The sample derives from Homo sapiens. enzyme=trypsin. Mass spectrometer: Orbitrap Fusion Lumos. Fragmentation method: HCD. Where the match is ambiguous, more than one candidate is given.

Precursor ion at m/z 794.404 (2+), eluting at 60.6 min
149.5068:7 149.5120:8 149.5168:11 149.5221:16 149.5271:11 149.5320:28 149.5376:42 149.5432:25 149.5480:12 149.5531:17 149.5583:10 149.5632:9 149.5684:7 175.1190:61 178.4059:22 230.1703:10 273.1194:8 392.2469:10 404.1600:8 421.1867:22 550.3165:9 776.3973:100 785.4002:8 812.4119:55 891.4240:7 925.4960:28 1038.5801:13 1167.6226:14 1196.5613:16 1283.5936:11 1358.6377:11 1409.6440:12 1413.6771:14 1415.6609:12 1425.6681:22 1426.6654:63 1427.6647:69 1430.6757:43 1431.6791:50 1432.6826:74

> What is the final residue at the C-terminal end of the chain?
The residue is arginine (R).

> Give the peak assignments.
y1: 175.1190
y3: 421.1867
y6: 776.3973
y7: 891.4240
y10: 1196.5613
b1: 392.2469
b3: 550.3165
b5: 812.4119
b6: 925.4960
b7: 1038.5801
b8: 1167.6226
y2-NH3: 273.1194
y3-NH3: 404.1600
precursor-H2O++: 785.4002

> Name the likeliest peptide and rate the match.
(tmtpro)-SGTFDLLEMDR (0.99)

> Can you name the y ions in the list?
y1, y3, y6, y7 and y10.